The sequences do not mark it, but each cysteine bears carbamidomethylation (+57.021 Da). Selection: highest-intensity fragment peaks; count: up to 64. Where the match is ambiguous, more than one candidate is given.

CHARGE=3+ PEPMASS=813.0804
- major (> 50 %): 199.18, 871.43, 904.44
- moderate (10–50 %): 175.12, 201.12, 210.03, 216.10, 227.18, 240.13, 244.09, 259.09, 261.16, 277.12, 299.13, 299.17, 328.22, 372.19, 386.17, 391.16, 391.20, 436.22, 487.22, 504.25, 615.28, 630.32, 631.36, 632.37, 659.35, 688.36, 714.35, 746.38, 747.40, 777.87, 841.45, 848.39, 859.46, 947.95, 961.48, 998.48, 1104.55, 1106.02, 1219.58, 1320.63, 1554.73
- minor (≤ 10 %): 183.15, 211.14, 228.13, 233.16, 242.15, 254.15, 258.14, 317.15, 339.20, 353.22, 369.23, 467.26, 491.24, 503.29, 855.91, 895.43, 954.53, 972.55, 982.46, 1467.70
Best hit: LLSQTSPGVSFTDEEVDKLTDR
Assignment confidence: 0.90
Mods: none
Calculated monoisotopic mass: 2436.2020 Da
Source protein: Malate dehydrogenase (PLOB_00047533, A0ABN8PVY9)
Position in protein: 210-231
Species: Porites lobata
Neutral mass: 2436.219 Da
Peptide ends: one end was not made by the enzyme
Annotation: 175.12: y1+; 199.18: a2+; 227.18: b2+; 254.15: internal PGV; 299.13: internal SQT-H2O; 317.15: internal SQT; 391.20: y3+; 632.37: y5+; 747.40: y6+; 777.87: y13++; 855.91: y15++; 895.43: y16-H2O++; 904.44: y16++; 947.95: y17++; 998.48: y18++; 1104.55: y9+; 1106.02: y20++; 1219.58: y10+; 1320.63: y11+; 1467.70: y12+; 1554.73: y13+

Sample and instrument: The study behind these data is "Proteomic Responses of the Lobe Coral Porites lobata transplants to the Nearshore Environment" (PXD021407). organism=Porites lobata. Sample details: material: coral fragment; extract: host S9 post-mitochondrial protein fraction, tryptic digest. Protease: trypsin. Mass spectrometer Q Exactive, fragmentation HCD.